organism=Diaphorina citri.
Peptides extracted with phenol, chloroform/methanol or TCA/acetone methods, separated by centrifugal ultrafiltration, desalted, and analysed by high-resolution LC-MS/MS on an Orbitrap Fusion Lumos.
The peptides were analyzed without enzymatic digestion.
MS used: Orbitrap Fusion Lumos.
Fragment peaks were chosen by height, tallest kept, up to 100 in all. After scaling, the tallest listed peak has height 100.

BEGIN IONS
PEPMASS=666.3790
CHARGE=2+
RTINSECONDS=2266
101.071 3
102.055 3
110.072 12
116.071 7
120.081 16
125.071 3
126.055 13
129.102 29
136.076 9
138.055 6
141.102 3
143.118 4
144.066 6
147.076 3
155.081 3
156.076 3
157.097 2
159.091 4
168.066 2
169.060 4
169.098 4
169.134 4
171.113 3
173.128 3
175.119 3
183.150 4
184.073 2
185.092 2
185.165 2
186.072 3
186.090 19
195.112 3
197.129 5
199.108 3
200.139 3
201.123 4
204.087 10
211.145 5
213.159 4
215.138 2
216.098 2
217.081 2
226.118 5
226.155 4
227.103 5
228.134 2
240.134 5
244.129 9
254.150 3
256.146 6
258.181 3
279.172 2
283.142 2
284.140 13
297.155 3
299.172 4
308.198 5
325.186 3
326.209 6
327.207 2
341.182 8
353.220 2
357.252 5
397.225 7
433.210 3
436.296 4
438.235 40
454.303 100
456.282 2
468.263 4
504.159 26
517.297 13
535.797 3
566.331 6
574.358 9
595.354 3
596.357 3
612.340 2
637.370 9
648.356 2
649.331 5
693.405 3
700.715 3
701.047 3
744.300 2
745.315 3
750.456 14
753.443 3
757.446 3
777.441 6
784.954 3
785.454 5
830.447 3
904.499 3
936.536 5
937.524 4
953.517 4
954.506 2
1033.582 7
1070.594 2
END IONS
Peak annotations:
147.076  y1 +Q
244.129  y2 +P
341.182  y3 +P
438.235  y4 +P
566.331  y5 +K
637.370  y6 +A
750.456  y7 +L
936.536  y8 +W
1033.582  y9 +P
517.297  y9++
186.090  b2 +AN
299.172  b3 +L
226.118  y2-H2O
227.103  y2-NH3
169.060  b2-NH3
325.186  int NLP
397.225  int LPW
468.263  int PWLA
596.357  int PWLAK
101.071  Imm-Q
159.091  Imm-W
Likeliest peptide: ANLPWLAKPPPQ
Confidence: 0.99
Modifications: none
Molecular formula: C64H98N16O15
Share of listed intensity explained: 27%
Bonds covered: 10 of 11
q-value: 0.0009
Precursor neutral mass: 1330.743 Da
Residues the ladder does not order: A1-N2